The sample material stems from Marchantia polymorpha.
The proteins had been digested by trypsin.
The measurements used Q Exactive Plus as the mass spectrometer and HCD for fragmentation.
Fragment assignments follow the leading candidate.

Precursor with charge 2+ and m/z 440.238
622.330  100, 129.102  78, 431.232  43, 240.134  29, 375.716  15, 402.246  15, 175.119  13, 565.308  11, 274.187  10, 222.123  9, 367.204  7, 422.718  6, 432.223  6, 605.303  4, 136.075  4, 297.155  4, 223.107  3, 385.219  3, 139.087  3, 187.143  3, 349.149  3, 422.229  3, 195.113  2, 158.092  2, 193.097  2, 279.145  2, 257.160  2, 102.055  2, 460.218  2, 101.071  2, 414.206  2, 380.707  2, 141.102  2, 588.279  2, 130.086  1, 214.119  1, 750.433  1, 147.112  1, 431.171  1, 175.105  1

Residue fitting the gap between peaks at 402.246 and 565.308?
The gap comes to 163.062. The residue that fits is tyrosine (Y), residue mass 163.063.

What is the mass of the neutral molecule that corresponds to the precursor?
878.461 Da, where the mass equals 2 times (m/z − 1.00728).

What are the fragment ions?
y1+ +R 175.119 | y2+ +V 274.187 | y3+ +Q 402.246 | y4+ +Y 565.308 | y5+ +G 622.330 | y6++ +K 375.716 | y1-NH3+ 158.092 | y2-NH3+ 257.160 | y3-NH3+ 385.219 | y5-NH3+ 605.303 | y6-NH3++ 367.204 | b2-H2O+ 240.134 | b3-H2O+ 297.155 | b4-H2O+ 460.218 | b5-H2O+ 588.279 | a1+ 102.055 | parent-H2O++ 431.232 | internal GYQ 349.149 | immonium Q 101.071 | immonium Y 136.075

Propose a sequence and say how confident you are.
EKGYQVR - 0.99

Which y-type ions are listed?
y1, y2, y3, y4, y5 and y6.

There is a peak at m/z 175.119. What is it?
For m/z 175.119, the assignment is y1+: the last residue (R), charge 1+.

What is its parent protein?
V-type proton ATPase subunit C (AXG93_523s1180, A0A176VX99), residues 242 to 248 (other genes whose proteins hold it: 1).